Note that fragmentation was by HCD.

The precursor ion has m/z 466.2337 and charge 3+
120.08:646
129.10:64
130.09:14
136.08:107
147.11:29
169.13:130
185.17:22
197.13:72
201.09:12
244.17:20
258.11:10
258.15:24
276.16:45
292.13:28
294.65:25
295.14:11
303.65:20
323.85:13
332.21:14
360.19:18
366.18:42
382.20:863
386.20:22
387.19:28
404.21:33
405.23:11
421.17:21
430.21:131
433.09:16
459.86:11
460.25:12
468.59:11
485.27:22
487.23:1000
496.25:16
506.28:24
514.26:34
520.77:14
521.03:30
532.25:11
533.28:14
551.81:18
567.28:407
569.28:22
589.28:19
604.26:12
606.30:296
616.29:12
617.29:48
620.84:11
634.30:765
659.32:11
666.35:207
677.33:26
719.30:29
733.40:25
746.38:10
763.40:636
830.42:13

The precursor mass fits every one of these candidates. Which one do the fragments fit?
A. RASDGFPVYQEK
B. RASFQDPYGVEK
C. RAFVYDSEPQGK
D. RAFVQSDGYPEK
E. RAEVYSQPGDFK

A

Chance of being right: 99%
Ions assigned: 487.23 b5; 382.20 y6(2+); 634.30 b6; 120.08 Imm-F; 763.40 y6; 567.28 y4; 606.30 a6; 666.35 y5; 430.21 b4; 169.13 int. PV-CO; 136.08 Imm-Y; 197.13 int. PV; 129.10 y1-H2O; 617.29 b11-NH3(2+); 276.16 y2; 366.18 b7(2+); 404.21 y3; 147.11 y1; 292.13 int. YQ; 387.19 y3-NH3; 258.15 y2-H2O; 386.20 y3-H2O; 421.17 int. YQE; 360.19 int. PVY; 130.09 y1-NH3; 830.42 b8; 616.29 b6-H2O; 258.11 int. QE